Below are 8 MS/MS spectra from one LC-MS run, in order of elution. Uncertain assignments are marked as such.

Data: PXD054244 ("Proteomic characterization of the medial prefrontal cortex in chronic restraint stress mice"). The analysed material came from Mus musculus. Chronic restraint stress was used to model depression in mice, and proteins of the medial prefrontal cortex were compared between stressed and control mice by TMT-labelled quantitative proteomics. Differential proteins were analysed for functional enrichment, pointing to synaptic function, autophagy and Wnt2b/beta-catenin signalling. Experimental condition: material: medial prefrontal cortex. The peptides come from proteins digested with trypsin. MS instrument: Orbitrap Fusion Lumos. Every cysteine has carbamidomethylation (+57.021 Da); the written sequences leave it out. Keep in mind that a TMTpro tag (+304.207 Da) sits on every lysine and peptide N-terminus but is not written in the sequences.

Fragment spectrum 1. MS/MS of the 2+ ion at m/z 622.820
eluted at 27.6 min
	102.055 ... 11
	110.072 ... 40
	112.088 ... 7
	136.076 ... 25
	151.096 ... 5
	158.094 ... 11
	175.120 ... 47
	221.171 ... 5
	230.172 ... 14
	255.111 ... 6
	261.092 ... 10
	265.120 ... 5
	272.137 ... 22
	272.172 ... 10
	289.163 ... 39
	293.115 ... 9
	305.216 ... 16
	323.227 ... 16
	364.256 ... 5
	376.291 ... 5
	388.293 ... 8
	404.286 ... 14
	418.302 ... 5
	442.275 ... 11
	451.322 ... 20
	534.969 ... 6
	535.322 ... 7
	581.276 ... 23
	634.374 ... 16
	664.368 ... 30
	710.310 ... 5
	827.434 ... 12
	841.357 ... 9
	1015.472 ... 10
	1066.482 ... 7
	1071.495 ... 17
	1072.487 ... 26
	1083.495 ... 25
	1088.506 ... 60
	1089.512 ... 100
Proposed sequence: VMEYENR, near certain, 99%
Mods: only the fixed ones; Formula: C47[13C]7H86N12[15N]2O17S; Explained intensity: 39%; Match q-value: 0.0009; Neutral mass: 1243.625 Da; Stretches of unproven order: none
Labelled peaks: {"y1 +R": 175.120, "y2 +N": 289.163, "y4 +YE": 581.276, "y5 +E": 710.310, "y6 +M": 841.357, "b1 +V": 404.286, "b2 +M": 535.322, "b3 +E": 664.368, "b4 +Y": 827.434, "y1-NH3": 158.094, "y2-NH3": 272.137, "a1": 376.291, "E immonium": 102.055, "R-NH3 immonium": 112.088, "Y immonium": 136.076, "whole tag": 305.216}

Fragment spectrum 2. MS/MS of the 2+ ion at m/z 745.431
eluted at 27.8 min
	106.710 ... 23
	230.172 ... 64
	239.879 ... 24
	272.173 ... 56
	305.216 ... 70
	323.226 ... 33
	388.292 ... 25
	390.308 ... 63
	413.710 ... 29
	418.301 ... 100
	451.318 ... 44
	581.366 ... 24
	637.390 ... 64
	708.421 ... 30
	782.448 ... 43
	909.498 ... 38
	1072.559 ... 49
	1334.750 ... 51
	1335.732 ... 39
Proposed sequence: IYSNAGEK, near certain, 99%
Mods: only the fixed ones; Formula: C54[13C]14H110N12[15N]4O20; Explained intensity: 61%; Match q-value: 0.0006; Neutral mass: 1488.847 Da; Stretches of unproven order: S3-N4, G6-E7
Labelled peaks: {"y1 +K": 451.318, "y3 +GE": 637.390, "y4 +A": 708.421, "y6 +SN": 909.498, "y7 +Y": 1072.559, "b1 +I": 418.301, "b2 +Y": 581.366, "b4 +SN": 782.448, "a1": 390.308, "whole tag": 305.216}

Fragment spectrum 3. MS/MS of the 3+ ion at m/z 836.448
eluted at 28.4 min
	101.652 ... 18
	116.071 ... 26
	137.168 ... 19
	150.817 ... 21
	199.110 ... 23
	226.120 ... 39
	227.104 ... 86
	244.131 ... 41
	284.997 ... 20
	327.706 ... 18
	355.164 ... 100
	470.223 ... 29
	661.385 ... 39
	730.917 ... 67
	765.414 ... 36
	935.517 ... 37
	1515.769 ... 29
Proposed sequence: DIQPRPPPPASPNPTPAPEQP, very likely, 90%
Mods: only the fixed ones; Formula: C106[13C]7H176N28[15N]2O34; Explained intensity: 75%; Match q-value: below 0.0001; Neutral mass: 2506.322 Da; Stretches of unproven order: D1-Q3, P4-S11, P12-T15, P16-A17, P18-E19
Labelled peaks: {"y1 +P": 116.071, "y2 +Q": 244.131, "y4 +PE": 470.223, "b3 +DIQ": 661.385, "b11++": 730.917, "b15++": 935.517, "y2-H2O": 226.120, "y2-NH3": 227.104, "y3-H2O": 355.164, "internal PT": 199.110}

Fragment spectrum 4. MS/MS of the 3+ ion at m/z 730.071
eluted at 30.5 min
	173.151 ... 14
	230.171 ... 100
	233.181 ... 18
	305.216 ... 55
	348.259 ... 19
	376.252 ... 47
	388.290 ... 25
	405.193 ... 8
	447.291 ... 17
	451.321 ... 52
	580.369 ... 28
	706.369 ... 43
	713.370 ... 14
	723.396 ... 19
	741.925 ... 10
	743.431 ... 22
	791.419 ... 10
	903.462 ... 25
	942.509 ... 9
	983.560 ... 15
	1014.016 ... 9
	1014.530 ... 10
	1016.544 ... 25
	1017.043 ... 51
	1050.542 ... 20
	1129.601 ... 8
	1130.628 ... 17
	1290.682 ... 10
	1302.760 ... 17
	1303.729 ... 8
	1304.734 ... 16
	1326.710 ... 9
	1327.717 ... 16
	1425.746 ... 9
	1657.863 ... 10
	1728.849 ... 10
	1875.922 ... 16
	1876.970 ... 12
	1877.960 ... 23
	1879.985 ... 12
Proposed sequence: AAGSDKFCYEK, near certain, 99%
Mods: only the fixed ones; Formula: C79[13C]21H157N17[15N]6O28S; Explained intensity: 42%; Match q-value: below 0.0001; Neutral mass: 2187.191 Da; Stretches of unproven order: G3-D5
Labelled peaks: {"y1 +K": 451.321, "y2 +E": 580.369, "y3 +Y": 743.431, "y4 +C": 903.462, "y5 +F": 1050.542, "y6++ +K": 741.925, "b1 +A": 376.252, "b2 +A": 447.291, "b5 +GSD": 706.369, "b8++ +KFC": 723.396, "a1": 348.259, "whole tag": 305.216}

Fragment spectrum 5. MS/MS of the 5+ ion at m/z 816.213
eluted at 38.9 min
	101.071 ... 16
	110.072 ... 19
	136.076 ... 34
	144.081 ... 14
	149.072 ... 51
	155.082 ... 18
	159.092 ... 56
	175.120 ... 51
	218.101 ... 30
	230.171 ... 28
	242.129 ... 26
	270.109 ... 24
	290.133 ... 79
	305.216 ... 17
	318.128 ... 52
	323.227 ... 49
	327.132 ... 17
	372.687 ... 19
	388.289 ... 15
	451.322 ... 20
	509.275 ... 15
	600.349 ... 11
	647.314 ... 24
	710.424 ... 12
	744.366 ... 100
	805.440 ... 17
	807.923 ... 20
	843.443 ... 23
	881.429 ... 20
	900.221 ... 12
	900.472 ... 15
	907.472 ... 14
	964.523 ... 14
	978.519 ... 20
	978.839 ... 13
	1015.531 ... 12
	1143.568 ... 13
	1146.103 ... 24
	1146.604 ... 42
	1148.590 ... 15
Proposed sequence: WMYPGDGPLQSNDKEQLQAGWSVHPGAQTDR, toss-up, 60%
Neutral mass: 4076.029 Da
Labelled peaks: {"y1 +R": 175.120, "y6": 647.314, "y7 +P": 744.366, "y7++": 372.687, "y8 +H": 881.429, "internal PGD": 270.109, "internal PGDG": 327.132, "internal DKEQ": 805.440, "Q immonium": 101.071, "H immonium": 110.072, "Y immonium": 136.076, "W immonium": 159.092, "whole tag": 305.216}

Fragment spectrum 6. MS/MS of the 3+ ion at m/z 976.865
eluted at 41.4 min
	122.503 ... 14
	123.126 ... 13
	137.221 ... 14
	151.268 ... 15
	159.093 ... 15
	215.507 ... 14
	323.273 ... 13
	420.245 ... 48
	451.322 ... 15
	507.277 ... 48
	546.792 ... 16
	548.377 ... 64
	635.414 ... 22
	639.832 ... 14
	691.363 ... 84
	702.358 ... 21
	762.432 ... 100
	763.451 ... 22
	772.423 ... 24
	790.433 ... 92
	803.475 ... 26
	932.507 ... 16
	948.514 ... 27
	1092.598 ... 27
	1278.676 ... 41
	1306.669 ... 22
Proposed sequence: RQVDEGMWPPPNNLLNQSPK, very likely, 90%
Mods: only the fixed ones; Formula: C117[13C]14H208N32[15N]4O37S; Explained intensity: 27%; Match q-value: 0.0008; Neutral mass: 2927.573 Da; Stretches of unproven order: R1-D4, G6-W8, P10-N16
Labelled peaks: {"y1 +K": 451.322, "y2 +P": 548.377, "y3 +S": 635.414, "y4 +Q": 763.451, "b4": 803.475, "b5 +E": 932.507, "b8 +GMW": 1306.669, "b9++ +P": 702.358, "W immonium": 159.093}

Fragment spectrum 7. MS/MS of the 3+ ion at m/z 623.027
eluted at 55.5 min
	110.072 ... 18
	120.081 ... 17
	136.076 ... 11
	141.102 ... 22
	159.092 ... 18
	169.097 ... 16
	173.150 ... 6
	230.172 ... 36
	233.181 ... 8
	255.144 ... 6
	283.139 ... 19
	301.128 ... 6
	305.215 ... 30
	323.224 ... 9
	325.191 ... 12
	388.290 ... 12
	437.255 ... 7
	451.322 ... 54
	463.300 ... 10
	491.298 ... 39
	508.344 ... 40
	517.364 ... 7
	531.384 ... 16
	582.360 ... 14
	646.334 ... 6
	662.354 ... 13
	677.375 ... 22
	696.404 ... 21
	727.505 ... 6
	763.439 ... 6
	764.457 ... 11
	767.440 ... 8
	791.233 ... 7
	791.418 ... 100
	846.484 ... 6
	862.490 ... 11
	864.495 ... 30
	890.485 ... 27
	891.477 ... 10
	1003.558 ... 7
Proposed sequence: WWNVLPANMK, near certain, 99%
Mods: only the fixed ones; Formula: C76[13C]14H137N17[15N]4O19S; Explained intensity: 62%; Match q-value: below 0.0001; Neutral mass: 1866.059 Da; Stretches of unproven order: none
Labelled peaks: {"y1 +K": 451.322, "y2 +M": 582.360, "y3 +N": 696.404, "y4 +A": 767.440, "y5 +P": 864.495, "b1 +W": 491.298, "b2 +W": 677.375, "b3 +N": 791.418, "b4 +V": 890.485, "a1": 463.300, "a4": 862.490, "internal PA-CO": 141.102, "internal PA": 169.097, "internal PAN": 283.139, "internal WN": 301.128, "W immonium": 159.092, "whole tag": 305.215}

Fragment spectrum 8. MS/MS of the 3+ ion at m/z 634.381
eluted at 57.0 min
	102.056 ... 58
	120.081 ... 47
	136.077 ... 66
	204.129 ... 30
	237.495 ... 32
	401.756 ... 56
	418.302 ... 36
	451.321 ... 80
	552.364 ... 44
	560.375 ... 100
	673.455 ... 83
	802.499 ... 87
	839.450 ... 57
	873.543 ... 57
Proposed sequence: IAALEAVVDYTK, near certain, 99%
Mods: only the fixed ones; Formula: C75[13C]14H147N15[15N]4O25; Explained intensity: 73%; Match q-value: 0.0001; Neutral mass: 1900.121 Da; Stretches of unproven order: V7-Y10
Labelled peaks: {"y1 +K": 451.321, "y2 +T": 552.364, "b1 +I": 418.302, "b3 +AA": 560.375, "b4 +L": 673.455, "b5 +E": 802.499, "b6 +A": 873.543, "E immonium": 102.056, "Y immonium": 136.077}